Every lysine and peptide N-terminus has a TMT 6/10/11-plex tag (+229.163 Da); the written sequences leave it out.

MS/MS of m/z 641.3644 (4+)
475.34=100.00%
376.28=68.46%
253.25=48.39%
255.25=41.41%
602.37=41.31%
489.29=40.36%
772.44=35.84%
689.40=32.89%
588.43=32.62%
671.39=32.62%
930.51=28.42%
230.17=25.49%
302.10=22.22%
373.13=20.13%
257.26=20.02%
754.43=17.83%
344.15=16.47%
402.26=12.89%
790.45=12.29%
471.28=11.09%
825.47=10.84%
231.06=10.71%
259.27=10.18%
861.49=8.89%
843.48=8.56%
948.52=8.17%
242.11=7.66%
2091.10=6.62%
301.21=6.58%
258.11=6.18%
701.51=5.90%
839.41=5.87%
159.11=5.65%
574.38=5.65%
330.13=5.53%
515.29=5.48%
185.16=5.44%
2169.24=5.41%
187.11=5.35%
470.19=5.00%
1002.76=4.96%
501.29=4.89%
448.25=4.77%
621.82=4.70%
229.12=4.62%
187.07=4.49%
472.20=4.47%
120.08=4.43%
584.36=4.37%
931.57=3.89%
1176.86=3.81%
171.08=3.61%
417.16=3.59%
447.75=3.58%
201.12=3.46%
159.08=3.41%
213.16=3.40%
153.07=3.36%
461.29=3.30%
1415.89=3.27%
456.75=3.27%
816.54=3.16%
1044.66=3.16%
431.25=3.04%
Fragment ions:
y(1) +K 376.28
y(2) +V 475.34
y(3) +I 588.43
y(4) +L 701.51
y(5) +D 816.54
y(6) +D 931.57
y(7) +I 1044.66
b(1) +A 301.21
b(2) +T 402.26
b(3) +S 489.29
b(4) +L 602.37
b(5) +S 689.40
b(6) +T 790.45
b(7) +A 861.49
b(8) +S 948.52
b(3)-18 471.28
b(4)-18 584.36
b(5)-18 671.39
b(6)-18 772.44
b(7)-18 843.48
b(8)-18 930.51
a(3) 461.29
a(4) 574.38
int(AS) 159.08
int(SV-28) 159.11
int(VI-28) 185.16
int(DA) 187.07
int(SV) 187.11
int(SL) 201.12
int(VI) 213.16
int(ID) 229.12
int(DD) 231.06
int(DAA) 258.11
int(DDA) 302.10
int(VDD) 330.13
int(IDD) 344.15
int(DDAA) 373.13
int(SVDD) 417.16
tag ion 230.17
Shortlist:
1. ATSLSTASVDDAAVIDDLIVK | 0.99
Modifications: only the fixed ones | Elemental formula: C106[13C]8H194N24[15N]2O39 | Calculated monoisotopic mass: 2561.4206 Da | Explained intensity: 73% | Bond coverage: 15 of 20 | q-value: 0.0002 | Protein match: E1 ubiquitin-activating enzyme (KIW84_021777, A0A9D4YDA1) | Taxon: Pisum sativum

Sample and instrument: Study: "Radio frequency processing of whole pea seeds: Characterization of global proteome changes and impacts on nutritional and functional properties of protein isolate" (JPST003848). The sample analysed here came from Lathyrus oleraceus subsp. oleraceus. Protein isolate from pea seeds, TMT labelling, fractionation into 8 fractions per plex, LC-MS/MS on Q Exactive. Digestion enzyme: trypsin. The instrument used was Q Exactive.